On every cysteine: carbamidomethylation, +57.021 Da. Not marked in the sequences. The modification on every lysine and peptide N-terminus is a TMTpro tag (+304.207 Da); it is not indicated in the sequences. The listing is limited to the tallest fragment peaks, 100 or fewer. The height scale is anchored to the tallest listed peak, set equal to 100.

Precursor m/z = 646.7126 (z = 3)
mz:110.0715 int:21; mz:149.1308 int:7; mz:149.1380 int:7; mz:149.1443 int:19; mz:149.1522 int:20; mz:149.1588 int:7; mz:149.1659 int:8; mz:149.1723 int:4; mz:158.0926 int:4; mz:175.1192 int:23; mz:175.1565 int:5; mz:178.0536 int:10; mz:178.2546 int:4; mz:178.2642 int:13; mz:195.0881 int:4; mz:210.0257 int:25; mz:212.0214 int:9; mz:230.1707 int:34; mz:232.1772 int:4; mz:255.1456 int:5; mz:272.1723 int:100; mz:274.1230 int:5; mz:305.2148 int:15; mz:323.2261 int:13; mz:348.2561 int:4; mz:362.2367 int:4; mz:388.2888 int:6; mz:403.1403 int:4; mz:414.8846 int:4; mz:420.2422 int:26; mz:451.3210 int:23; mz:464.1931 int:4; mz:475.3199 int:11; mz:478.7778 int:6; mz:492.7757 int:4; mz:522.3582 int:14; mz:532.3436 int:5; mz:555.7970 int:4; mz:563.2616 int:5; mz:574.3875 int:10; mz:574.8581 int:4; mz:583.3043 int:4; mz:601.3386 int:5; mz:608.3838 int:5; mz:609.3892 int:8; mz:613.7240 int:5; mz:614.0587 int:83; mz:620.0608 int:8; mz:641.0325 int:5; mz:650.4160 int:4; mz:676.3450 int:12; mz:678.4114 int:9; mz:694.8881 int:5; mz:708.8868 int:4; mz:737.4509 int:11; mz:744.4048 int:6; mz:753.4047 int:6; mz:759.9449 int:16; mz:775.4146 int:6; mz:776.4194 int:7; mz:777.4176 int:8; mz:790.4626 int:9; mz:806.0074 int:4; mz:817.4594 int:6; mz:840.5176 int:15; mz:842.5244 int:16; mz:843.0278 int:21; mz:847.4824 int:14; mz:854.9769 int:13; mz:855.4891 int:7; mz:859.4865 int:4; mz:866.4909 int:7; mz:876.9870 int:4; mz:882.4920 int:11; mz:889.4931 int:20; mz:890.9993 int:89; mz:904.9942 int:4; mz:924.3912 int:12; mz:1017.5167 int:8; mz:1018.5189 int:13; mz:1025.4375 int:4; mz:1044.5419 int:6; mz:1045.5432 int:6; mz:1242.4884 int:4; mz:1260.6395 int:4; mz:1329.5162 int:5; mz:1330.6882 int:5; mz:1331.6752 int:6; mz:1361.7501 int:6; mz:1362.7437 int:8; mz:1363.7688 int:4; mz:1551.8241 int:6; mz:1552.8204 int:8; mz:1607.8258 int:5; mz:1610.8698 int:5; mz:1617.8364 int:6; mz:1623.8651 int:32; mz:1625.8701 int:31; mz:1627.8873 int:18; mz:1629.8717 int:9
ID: DYGKESQAK
Assignment confidence: 90%
PTMs: only the fixed ones | Calculated mass: 1937.1040 Da | Matched intensity: 13% | Backbone bonds with an ion: 7 of 8 | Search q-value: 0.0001 | Protein: Small ribosomal subunit protein eS12 (Rps12, P63323) | Taxon: Mus musculus | Order taken from the database: G3-K4
Fragment annotation:
305.2148: cleaved tag
420.2422: b1
451.3210: y1
522.3582: y2
583.3043: b2
601.3386: b5²⁺
641.0325: precursor-NH3³⁺
650.4160: y3
678.4114: y7²⁺
708.8868: b7²⁺
737.4509: y4
744.4048: b8²⁺
759.9449: y8²⁺
866.4909: y5

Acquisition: The sample comes from Mus musculus. Conditions of this sample: material: heart. Protein digestion was performed with trypsin. Setup: Orbitrap Fusion Lumos, HCD.